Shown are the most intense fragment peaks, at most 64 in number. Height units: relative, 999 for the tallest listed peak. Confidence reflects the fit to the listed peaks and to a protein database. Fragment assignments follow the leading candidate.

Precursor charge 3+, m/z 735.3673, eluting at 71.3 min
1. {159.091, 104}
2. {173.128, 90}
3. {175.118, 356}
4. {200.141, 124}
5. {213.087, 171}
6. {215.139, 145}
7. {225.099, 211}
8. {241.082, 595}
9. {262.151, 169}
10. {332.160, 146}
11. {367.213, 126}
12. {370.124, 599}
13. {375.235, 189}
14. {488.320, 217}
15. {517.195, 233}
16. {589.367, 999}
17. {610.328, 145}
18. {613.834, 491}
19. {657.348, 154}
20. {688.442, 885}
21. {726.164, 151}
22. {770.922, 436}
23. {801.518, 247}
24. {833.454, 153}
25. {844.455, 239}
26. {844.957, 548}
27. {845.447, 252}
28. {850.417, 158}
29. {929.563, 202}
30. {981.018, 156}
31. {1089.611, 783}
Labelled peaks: {"175.118": "y1", "213.087": "a2", "215.139": "internal-TL", "225.099": "internal-SH", "241.082": "b2", "262.151": "y2", "370.124": "b3", "375.235": "y3", "488.320": "y4", "517.195": "b4", "589.367": "y5", "613.834": "y10++", "657.348": "y11++", "688.442": "y6", "770.922": "y13++", "801.518": "y7", "844.455": "y14++", "929.563": "y8", "1089.611": "y9"}
Rank 1: [Gln->pyro-Glu]-QEEFFNLSHC[Carbamidomethyl]QLVTLISR
Confidence in the match: 0.99
Monoisotopic mass: 2203.0732 Da; Cleavages seen: 15 of 17; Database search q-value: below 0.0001; Species: Homo sapiens; Order not fixed by the main ion series: Q1-E2, N6-L7

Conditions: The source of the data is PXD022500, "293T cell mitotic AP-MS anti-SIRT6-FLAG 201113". The sample analysed here came from Homo sapiens. Sample conditions: strain: HEK293T; material: cells; treatment: paclitaxel (mitotic arrest); time: mitosis; medium: DMEM with 10% fetal bovine serum; extract: anti-FLAG immunoprecipitation, in-gel digest. Proteins were digested with trypsin. Instrument: Q Exactive HF (fragmentation by HCD).